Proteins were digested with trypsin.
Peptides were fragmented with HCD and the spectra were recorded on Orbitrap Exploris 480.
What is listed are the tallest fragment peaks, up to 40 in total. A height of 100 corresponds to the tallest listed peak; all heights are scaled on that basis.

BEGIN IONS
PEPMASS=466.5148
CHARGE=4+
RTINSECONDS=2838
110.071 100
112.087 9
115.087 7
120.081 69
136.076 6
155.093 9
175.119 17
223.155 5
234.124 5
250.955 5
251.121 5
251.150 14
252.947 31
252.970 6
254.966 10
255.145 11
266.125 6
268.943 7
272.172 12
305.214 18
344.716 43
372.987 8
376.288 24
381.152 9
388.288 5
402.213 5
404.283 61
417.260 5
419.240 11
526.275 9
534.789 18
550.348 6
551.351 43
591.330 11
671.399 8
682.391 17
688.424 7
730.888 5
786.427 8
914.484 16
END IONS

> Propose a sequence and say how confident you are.
(+304.21)-VFMLHQDLRFPR
How sure: 99%
Alternative assignments: -

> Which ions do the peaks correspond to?
imm H (110.071), imm R-NH3 (112.087), imm F (120.081), y1 (175.119), internal-LH-CO (223.155), internal-LH (251.150), y2-NH3 (255.145), internal-HQ (266.125), y2 (272.172), tag ion (305.214), y5^2+ (344.716), a1 (376.288), internal-HQD (381.152), y3-NH3 (402.213), b1 (404.283), internal-LRF (417.260), y3 (419.240), y8-NH3^2+ (526.275), y8^2+ (534.789), b2 (551.351), y9^2+ (591.330), y5-NH3 (671.399), b3 (682.391), y5 (688.424), y6-NH3 (786.427), y7-NH3 (914.484)

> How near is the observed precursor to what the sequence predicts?
The calculated value is m/z 466.5150, and the resulting error is -0.5 ppm.